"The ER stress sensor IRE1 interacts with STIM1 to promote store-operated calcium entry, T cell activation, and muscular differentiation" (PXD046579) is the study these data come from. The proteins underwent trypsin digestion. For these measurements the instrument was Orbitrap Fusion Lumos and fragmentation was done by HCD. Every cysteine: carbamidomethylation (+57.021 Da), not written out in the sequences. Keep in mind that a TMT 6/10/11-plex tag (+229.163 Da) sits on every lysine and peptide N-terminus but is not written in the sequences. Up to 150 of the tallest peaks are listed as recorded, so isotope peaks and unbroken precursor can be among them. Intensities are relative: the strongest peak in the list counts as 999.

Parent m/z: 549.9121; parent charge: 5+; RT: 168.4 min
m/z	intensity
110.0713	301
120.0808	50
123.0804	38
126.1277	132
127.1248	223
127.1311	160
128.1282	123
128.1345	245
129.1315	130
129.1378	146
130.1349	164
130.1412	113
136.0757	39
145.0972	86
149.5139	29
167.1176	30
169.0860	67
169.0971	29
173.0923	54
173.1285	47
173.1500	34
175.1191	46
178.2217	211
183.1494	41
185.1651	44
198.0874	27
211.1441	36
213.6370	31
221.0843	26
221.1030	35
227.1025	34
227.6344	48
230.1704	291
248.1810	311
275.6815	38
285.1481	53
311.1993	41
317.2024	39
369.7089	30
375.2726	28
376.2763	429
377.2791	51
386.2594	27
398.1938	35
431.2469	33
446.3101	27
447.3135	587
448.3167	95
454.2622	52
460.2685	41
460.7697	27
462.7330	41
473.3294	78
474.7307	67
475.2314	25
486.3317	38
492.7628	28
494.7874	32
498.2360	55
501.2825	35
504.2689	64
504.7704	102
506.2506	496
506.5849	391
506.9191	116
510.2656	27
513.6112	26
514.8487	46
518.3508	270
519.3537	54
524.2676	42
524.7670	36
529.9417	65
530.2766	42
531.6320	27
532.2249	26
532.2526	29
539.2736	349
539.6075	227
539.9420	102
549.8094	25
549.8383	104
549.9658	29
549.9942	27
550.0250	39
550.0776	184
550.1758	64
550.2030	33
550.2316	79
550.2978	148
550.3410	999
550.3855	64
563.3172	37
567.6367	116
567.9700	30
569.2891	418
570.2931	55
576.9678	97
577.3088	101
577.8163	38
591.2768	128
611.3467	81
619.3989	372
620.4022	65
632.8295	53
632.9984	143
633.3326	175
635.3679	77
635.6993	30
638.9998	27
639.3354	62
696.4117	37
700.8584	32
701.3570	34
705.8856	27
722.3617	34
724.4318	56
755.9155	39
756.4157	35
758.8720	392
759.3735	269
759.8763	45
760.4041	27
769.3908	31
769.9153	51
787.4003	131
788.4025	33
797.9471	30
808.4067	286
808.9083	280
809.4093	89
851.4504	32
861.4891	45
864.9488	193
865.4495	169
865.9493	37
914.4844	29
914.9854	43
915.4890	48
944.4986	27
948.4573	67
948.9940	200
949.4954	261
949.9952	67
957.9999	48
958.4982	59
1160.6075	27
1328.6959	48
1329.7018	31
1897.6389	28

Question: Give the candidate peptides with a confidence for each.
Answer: SHDPEEAIRHDVIVSIVTAAK
ID confidence: 99%
Other candidates: n/a

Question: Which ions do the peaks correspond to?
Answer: y1 376.2763, y2 447.3135, y3 518.3508, y4 619.3989, b1 317.2024, b2 454.2622, b2(2+) 227.6344, b3 569.2891, b3(2+) 285.1481, b5(2+) 398.1938, b7(2+) 498.2360, b9(2+) 632.8295, b10(2+) 701.3570, b11(2+) 758.8720, b11(3+) 506.2506, b12(2+) 808.4067, b12(3+) 539.2736, b13(2+) 864.9488, b13(3+) 576.9678, b14(2+) 914.4844, b15(2+) 957.9999, b15(3+) 638.9998, b15-H2O(2+) 948.9940, int(TA-CO) 145.0972, int(TA) 173.0923, int(PE) 227.1025, immonium H 110.0713, intact tag 230.1704, tag reporter 126.1277, tag reporter 127.1248, tag reporter 127.1311, tag reporter 128.1282, tag reporter 128.1345, tag reporter 129.1315, tag reporter 129.1378, tag reporter 130.1349, tag reporter 130.1412, y1 M+1 377.2791, y2 M+1 448.3167, b11(3+) M+1 506.5849, b11(3+) M+2 506.9191, y3 M+1 519.3537, b12(3+) M+1 539.6075, b12(3+) M+2 539.9420, b3 M+1 570.2931, y4 M+1 620.4022, b15(3+) M+1 639.3354, b11(2+) M+1 759.3735, b11(2+) M+2 759.8763, b12(2+) M+1 808.9083, b12(2+) M+2 809.4093, b13(2+) M+1 865.4495, b13(2+) M+2 865.9493, b14(2+) M+1 914.9854, b14(2+) M+2 915.4890, b15-H2O(2+) M+1 949.4954, b15-H2O(2+) M+2 949.9952, b15(2+) M+1 958.4982